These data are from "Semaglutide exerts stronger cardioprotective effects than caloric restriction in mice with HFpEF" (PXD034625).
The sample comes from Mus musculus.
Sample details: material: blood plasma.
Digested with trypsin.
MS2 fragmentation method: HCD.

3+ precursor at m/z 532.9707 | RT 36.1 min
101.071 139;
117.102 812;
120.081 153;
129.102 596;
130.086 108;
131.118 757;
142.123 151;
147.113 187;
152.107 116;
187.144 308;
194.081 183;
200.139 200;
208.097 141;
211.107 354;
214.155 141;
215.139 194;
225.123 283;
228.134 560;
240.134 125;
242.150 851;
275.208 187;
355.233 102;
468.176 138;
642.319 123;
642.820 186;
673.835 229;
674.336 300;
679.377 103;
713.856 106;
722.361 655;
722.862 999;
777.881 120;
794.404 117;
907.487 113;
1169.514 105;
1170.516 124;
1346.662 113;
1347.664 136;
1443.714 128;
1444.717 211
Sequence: NLAPLVEDVQSK(+57.02)VK (very low, 20%); else NLAPLVE(+57.02)DVQSKVK (very low, 10%)
Localization is not certain.
Precursor neutral mass: 1595.890 Da
Peak identities, taking the likeliest candidate: imm Q 101.07 | y(1)-H2O+ 129.10 | y(1)-NH3+ 130.09 | y(1)+ 147.11 | a(2)+ 200.14 | b(2)-NH3+ 211.11 | b(2)+ 228.13